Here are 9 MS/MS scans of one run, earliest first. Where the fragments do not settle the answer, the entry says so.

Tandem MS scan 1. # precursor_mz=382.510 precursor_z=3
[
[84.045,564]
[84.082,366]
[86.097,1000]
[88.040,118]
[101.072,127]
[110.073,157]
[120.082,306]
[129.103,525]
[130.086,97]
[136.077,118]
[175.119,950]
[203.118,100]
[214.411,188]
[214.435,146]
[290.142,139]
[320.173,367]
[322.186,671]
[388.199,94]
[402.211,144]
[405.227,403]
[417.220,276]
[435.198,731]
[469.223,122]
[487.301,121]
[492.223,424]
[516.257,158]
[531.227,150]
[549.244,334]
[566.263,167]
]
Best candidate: RYDGGQM(ox)FR (secure, 99%)
Calculated mass: 1144.5084 Da
Share of listed intensity explained: 59%
Protein: Uncharacterized protein (DPMN_031324, A0A9D4RH80)
Observed mass: 1144.508 Da
Identified fragments: {"84.045": "imm. Q-NH3", "88.040": "imm. D", "101.072": "imm. Q", "120.082": "imm. F", "136.077": "imm. Y", "175.119": "y1", "320.173": "b2", "322.186": "y2", "405.227": "y3-CH4SO", "435.198": "b3", "469.223": "y3", "492.223": "b4", "531.227": "b5-H2O", "549.244": "b5"}

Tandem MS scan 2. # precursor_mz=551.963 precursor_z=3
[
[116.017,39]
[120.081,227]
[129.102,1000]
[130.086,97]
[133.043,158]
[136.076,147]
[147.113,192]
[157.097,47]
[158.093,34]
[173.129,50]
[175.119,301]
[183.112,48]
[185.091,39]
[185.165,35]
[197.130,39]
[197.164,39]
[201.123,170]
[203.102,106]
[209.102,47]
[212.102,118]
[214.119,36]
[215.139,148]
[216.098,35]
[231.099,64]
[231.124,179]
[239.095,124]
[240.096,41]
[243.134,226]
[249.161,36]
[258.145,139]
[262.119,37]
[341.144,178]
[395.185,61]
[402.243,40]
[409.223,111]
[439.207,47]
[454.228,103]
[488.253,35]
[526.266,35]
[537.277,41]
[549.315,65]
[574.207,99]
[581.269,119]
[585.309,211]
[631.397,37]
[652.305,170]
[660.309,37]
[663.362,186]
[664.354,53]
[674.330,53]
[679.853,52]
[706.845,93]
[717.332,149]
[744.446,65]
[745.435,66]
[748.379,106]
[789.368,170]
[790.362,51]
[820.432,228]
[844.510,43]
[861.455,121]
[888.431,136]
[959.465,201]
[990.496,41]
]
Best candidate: KLPNEIAVHAGDSFR (secure, 99%)
Calculated mass: 1652.8635 Da
Share of listed intensity explained: 26%
Protein: Copper type II ascorbate-dependent monooxygenase C-terminal domain-containing protein (DPMN_001598, A0A9D4MM00)
Observed mass: 1652.867 Da
Identified fragments: {"120.081": "imm. F", "158.093": "y1-NH3", "175.119": "y1", "341.144": "internal PNE", "395.185": "y7^2", "409.223": "y3", "454.228": "internal LPNE", "581.269": "y5", "652.305": "y6", "706.845": "y13^2", "789.368": "y7", "888.431": "y8", "959.465": "y9"}

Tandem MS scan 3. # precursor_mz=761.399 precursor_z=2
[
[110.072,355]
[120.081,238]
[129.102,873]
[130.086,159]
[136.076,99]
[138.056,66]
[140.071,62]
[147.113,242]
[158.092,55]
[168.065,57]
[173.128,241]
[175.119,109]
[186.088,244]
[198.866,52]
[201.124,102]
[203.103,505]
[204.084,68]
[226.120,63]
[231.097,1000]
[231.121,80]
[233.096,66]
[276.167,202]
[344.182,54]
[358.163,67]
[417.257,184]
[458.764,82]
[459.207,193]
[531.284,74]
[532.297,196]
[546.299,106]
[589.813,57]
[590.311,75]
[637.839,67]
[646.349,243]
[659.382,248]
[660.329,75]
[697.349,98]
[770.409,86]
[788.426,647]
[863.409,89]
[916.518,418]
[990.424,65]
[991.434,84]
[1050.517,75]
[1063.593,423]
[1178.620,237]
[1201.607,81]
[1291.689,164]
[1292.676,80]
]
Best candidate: TELDFKELENRK (secure, 99%)
Calculated mass: 1520.7835 Da
Share of listed intensity explained: 72%
Protein: Filamin-A (DPMN_032751, A0A9D4RKE0)
Observed mass: 1520.783 Da
Identified fragments: {"120.081": "imm. F", "129.102": "y1-H2O", "130.086": "y1-NH3", "147.113": "y1", "203.103": "a2", "231.097": "b2", "344.182": "b3", "358.163": "internal ELD", "417.257": "y3", "458.764": "y7^2", "459.207": "b4", "532.297": "y8^2", "546.299": "y4", "589.813": "y9^2", "590.311": "y9^2 iso1", "637.839": "y10-NH3^2", "646.349": "y10^2", "659.382": "y5", "770.409": "y6-H2O", "788.426": "y6", "863.409": "b7", "916.518": "y7", "1063.593": "y8", "1178.620": "y9", "1291.689": "y10"}

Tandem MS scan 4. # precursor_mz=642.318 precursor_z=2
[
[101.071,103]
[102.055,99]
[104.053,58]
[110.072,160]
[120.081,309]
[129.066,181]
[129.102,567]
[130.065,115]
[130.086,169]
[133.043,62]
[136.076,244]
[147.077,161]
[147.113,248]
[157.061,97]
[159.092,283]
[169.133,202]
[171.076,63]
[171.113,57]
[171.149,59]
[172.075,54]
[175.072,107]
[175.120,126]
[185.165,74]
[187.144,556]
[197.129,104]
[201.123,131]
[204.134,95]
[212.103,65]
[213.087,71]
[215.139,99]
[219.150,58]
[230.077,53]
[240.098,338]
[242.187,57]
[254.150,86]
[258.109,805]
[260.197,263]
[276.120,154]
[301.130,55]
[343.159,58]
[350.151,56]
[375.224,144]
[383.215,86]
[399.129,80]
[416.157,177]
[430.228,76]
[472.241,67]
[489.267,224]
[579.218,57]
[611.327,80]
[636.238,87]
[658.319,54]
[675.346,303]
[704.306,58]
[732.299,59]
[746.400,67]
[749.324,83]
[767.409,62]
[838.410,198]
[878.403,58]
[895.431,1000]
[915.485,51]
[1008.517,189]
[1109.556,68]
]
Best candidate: SSTIGYWNDLK (secure, 99%)
Calculated mass: 1282.6194 Da
Share of listed intensity explained: 67%
Protein: lysozyme (DPMN_110261, A0A9D4KBR2)
Observed mass: 1282.621 Da
Identified fragments: {"129.102": "y1-H2O", "130.086": "y1-NH3", "136.076": "imm. Y", "147.077": "a2", "147.113": "y1", "157.061": "b2-H2O", "159.092": "imm. W", "171.113": "internal IG", "175.072": "b2", "187.144": "internal TI-CO", "197.129": "internal TI-H2O", "215.139": "internal TI", "230.077": "internal ND", "242.187": "y2-H2O", "258.109": "b3-H2O", "260.197": "y2", "276.120": "b3", "301.130": "internal WN", "343.159": "internal NDL", "350.151": "internal YW", "375.224": "y3", "416.157": "internal WND", "472.241": "y4-NH3", "489.267": "y4", "579.218": "internal YWND", "658.319": "y5-NH3", "675.346": "y5", "838.410": "y6", "878.403": "y7-NH3", "895.431": "y7", "1008.517": "y8", "1109.556": "y9"}

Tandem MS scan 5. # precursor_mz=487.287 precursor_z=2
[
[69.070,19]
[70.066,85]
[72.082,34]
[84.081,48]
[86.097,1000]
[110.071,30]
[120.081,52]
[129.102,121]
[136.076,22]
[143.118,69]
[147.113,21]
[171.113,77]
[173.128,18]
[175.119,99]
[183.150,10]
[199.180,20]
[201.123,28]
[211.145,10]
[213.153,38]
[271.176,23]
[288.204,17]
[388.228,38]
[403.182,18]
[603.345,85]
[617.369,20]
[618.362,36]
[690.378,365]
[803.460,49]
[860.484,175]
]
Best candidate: LGISDSLIR (secure, 99%)
Calculated mass: 972.5604 Da
Share of listed intensity explained: 77%
Protein: cystathionine gamma-lyase (DPMN_174791, A0A9D4E7T7)
Observed mass: 972.559 Da
Identified fragments: {"86.097": "imm. L/I", "143.118": "a2", "171.113": "b2", "173.128": "internal IS-CO", "175.119": "y1", "201.123": "internal IS", "271.176": "y2-NH3", "288.204": "y2", "403.182": "internal ISDS", "603.345": "y5", "690.378": "y6", "803.460": "y7", "860.484": "y8"}

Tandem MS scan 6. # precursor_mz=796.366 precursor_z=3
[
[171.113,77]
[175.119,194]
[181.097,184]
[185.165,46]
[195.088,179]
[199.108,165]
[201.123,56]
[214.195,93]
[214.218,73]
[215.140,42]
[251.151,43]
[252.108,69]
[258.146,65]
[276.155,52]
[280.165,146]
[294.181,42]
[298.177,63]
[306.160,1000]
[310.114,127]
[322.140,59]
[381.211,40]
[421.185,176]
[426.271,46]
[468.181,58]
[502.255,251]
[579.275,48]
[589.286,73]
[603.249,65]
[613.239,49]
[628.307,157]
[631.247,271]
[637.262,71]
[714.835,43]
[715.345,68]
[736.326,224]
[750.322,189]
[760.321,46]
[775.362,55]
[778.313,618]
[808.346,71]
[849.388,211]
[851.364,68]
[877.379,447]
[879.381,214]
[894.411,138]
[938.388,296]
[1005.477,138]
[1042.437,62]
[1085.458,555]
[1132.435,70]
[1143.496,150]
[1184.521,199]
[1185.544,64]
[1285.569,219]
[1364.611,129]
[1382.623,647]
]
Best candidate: HGDTGYFVKPTVFSDVTDDMR (probable, 90%)
Calculated mass: 2386.0900 Da
Share of listed intensity explained: 77%
Protein: Omega-crystallin (DPMN_137936, A0A9D4G6D6)
Observed mass: 2386.076 Da
Identified fragments: {"171.113": "internal PT-CO", "175.119": "y1", "181.097": "internal PT-H2O", "195.088": "b2", "199.108": "internal PT", "201.123": "internal TV", "280.165": "internal PTV-H2O", "298.177": "internal PTV", "306.160": "y2", "310.114": "b3", "322.140": "internal TGY", "421.185": "y3", "426.271": "internal VKPT", "468.181": "b5", "603.249": "a6", "613.239": "b6-H2O", "631.247": "b6", "637.262": "y5", "736.326": "y6", "750.322": "a7", "778.313": "b7", "849.388": "a8", "851.364": "y7", "877.379": "b8", "938.388": "y8", "1005.477": "b9", "1085.458": "y9", "1184.521": "y10", "1285.569": "y11", "1364.611": "y12-H2O", "1382.623": "y12"}

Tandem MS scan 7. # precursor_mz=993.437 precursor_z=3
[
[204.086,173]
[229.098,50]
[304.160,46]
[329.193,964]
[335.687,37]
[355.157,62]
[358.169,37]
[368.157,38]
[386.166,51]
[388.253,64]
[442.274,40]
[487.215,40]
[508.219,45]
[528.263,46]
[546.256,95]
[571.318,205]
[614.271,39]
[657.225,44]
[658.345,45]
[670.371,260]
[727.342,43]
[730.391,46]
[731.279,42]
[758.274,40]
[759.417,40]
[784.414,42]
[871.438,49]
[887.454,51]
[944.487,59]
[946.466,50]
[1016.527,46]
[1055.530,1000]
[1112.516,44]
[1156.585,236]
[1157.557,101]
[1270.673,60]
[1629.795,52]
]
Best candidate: GGDGSDWTGSC(cam)GTGGTAGQLTPSSNPMIPGR (uncertain, 60%)
Observed mass: 2977.289 Da
Identified fragments: {"229.098": "internal PM", "329.193": "y3", "335.687": "y6^2", "358.169": "internal TAGQ", "386.166": "internal PSSN", "442.274": "y4", "528.263": "y10^2", "657.225": "b7-H2O", "670.371": "y6", "758.274": "b8-H2O", "784.414": "y7", "871.438": "y8", "1055.530": "y10", "1156.585": "y11"}

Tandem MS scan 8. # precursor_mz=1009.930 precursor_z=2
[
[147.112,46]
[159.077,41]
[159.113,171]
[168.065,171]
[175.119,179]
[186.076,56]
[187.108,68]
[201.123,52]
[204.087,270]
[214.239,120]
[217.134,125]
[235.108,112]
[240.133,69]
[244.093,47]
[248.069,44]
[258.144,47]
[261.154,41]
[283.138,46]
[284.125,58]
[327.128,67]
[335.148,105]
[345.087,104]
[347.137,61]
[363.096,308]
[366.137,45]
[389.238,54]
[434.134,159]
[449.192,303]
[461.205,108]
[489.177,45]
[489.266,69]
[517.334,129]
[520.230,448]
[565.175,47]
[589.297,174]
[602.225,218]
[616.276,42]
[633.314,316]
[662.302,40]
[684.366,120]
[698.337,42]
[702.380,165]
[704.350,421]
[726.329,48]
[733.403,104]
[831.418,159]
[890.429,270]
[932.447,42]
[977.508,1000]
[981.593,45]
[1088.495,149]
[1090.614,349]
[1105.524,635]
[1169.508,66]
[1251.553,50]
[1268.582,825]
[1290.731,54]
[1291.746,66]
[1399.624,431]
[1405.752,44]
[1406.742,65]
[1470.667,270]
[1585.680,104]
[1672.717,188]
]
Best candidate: SVC(cam)SDAMYQSWALANC(cam)R (secure, 99%)
Calculated mass: 2017.8445 Da
Share of listed intensity explained: 56%
Protein: Uncharacterized protein (DPMN_176533, A0A9D4EAB5)
Observed mass: 2017.845 Da
Identified fragments: {"159.113": "a2", "175.119": "y1", "187.108": "b2", "248.069": "internal C(cam)S", "335.148": "y2", "345.087": "internal C(cam)SD-H2O", "347.137": "b3", "363.096": "internal C(cam)SD", "434.134": "internal C(cam)SDA", "449.192": "y3", "520.230": "y4", "602.225": "b6-H2O", "633.314": "y5", "704.350": "y6", "890.429": "y7", "1088.495": "y9-NH3", "1105.524": "y9", "1251.553": "y10-NH3", "1268.582": "y10", "1399.624": "y11", "1470.667": "y12", "1585.680": "y13", "1672.717": "y14"}

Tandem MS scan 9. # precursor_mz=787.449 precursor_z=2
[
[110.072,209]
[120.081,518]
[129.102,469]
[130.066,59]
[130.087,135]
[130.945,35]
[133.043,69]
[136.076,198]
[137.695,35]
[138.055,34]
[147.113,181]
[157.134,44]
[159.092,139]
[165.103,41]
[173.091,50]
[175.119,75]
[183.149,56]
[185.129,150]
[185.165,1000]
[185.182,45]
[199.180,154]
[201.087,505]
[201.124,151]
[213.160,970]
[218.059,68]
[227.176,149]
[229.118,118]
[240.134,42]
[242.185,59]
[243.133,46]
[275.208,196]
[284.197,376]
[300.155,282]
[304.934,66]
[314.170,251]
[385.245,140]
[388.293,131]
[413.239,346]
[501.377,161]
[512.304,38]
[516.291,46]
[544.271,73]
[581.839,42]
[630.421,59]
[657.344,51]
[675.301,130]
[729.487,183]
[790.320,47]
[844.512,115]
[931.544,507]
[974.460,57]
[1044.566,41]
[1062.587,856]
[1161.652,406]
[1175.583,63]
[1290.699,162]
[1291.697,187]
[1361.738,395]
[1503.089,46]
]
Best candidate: VLAEVMSDVELLKK (secure, 99%)
Calculated mass: 1572.8797 Da
Share of listed intensity explained: 80%
Observed mass: 1572.883 Da
Identified fragments: {"129.102": "y1-H2O", "130.087": "y1-NH3", "147.113": "y1", "157.134": "internal LA-CO", "173.091": "internal AE-CO", "185.129": "internal LA", "185.165": "a2", "199.180": "internal LL-CO", "201.087": "internal AE", "201.124": "internal EV-CO", "213.160": "b2", "227.176": "internal LL", "229.118": "internal EV", "242.185": "internal LK", "243.133": "internal EL", "275.208": "y2", "284.197": "b3", "300.155": "internal AEV", "314.170": "internal LAE", "385.245": "a4", "388.293": "y3", "413.239": "b4", "501.377": "y4", "512.304": "b5", "630.421": "y5", "729.487": "y6", "844.512": "y7", "931.544": "y8", "1044.566": "y9-H2O", "1062.587": "y9", "1161.652": "y10", "1290.699": "y11", "1291.697": "y11 iso1", "1361.738": "y12"}

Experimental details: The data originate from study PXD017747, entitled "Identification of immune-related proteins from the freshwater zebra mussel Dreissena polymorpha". The sample under study is from Dreissena polymorpha. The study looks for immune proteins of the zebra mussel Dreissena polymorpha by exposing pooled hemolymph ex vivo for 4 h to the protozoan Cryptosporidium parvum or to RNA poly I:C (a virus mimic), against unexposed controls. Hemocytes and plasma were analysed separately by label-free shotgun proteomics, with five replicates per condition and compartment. Digestion enzyme: trypsin. Source instrument: Q Exactive HF.